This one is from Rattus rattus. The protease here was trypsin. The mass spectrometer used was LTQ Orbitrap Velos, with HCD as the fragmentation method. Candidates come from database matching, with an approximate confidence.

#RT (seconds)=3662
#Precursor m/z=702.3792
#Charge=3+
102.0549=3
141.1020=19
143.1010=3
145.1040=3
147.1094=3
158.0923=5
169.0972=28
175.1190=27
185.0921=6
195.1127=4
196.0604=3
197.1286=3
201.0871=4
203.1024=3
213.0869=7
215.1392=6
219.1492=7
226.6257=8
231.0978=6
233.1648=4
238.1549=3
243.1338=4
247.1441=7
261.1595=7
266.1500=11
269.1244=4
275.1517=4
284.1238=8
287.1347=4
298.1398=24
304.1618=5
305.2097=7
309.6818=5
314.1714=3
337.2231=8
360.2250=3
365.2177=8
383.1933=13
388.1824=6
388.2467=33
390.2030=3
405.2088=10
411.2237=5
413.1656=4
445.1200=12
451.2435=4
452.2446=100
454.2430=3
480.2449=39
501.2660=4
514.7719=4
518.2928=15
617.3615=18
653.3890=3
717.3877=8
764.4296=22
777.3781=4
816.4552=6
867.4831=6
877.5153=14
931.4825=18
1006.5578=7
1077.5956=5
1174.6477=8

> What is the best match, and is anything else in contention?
{"[iTRAQ8plex]-M[Oxidation]PPAVDPAELFVLTER": "99%"}

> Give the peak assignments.
175.1190 y1 +R, 304.1618 y2 +E, 405.2088 y3 +T, 518.2928 y4 +L, 617.3615 y5 +V, 764.4296 y6 +F, 877.5153 y7 +L, 1006.5578 y8 +E, 1077.5956 y9 +A, 1174.6477 y10 +P, 452.2446 b1 +[iTRAQ8plex]-M[Oxidation], 717.3877 b4 +PPA, 816.4552 b5 +V, 931.4825 b6 +D, 158.0923 y1-NH3, 287.1347 y2-NH3, 388.1824 y3-NH3, 501.2660 y4-NH3, 653.3890 b4-CH4SO, 867.4831 b6-CH4SO, 141.1020 internal PA-CO, 169.0972 internal PA, 185.0921 internal DP-CO, 195.1127 internal PP, 197.1286 internal LT-H2O, 201.0871 internal AE, 203.1024 internal TE-CO, 213.0869 internal DP, 215.1392 internal LT, 219.1492 internal FV-CO, 231.0978 internal TE, 233.1648 internal LF-CO, 243.1338 internal EL, 247.1441 internal FV, 261.1595 internal LF, 266.1500 internal PPA, 284.1238 internal DPA, 298.1398 internal PAE, 314.1714 internal AEL, 360.2250 internal LFV, 365.2177 internal PPAV, 383.1933 internal PAVD, 390.2030 internal ELF, 411.2237 internal PAEL, 413.1656 internal DPAE, 480.2449 internal PPAVD, 102.0549 Imm-E, 305.2097 tag ion

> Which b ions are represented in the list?
b1, b4, b5 and b6.

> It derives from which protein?
Small ribosomal subunit protein mS26 (Mrps26, Q9EPJ3, Rattus norvegicus), residues 44 to 59 (shared; other genes: 1).

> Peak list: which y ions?
y1, y2, y3, y4, y5, y6, y7, y8, y9 and y10.